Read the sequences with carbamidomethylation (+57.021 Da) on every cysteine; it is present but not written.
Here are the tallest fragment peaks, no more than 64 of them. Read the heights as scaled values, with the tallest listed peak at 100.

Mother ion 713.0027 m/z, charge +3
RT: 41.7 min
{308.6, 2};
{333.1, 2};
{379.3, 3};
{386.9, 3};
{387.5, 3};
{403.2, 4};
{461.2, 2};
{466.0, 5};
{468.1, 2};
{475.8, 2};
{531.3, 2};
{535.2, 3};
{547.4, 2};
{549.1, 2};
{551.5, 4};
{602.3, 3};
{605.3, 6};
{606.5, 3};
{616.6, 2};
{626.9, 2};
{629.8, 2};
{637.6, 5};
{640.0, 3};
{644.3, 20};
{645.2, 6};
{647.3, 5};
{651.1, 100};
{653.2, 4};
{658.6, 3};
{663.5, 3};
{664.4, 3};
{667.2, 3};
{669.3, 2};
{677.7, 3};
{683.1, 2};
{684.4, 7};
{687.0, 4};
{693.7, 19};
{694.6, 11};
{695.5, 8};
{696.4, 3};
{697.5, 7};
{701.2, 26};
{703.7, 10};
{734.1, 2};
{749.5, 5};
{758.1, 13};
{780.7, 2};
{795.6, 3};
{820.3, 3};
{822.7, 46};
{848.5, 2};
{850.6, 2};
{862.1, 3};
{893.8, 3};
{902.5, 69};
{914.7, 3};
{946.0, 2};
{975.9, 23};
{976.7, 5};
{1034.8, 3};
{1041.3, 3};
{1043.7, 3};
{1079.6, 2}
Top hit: ADFCEQVGEVDLECPIKK (99%)
Modifications: only the fixed ones
Calculated mass: 2135.9867 Da
Share of listed intensity explained: 57%
Backbone bonds with an ion: 7 of 17
Order taken from the database: A1-D2, G8-E9, V10-K18
Explained peaks:
  551.5 y9²⁺
  644.3 y11²⁺
  693.7 y12²⁺
  758.1 y13²⁺
  822.7 y14²⁺
  902.5 y15²⁺
  975.9 y16²⁺
  651.1 y16³⁺

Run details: The specimen is from Verticillium longisporum. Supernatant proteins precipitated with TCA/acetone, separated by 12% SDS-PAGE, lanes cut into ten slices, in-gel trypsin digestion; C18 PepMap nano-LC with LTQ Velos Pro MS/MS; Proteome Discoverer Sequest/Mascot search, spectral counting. The sample: strain: Vl43; material: culture supernatant (exoproteome); medium: simulated xylem medium; time: 4 days in test medium after 4 days pre-culture. The digesting enzyme was trypsin. Note that the data were acquired on LTQ Orbitrap Velos with CID fragmentation. The fragment scans are low resolution (about ±0.5 m/z).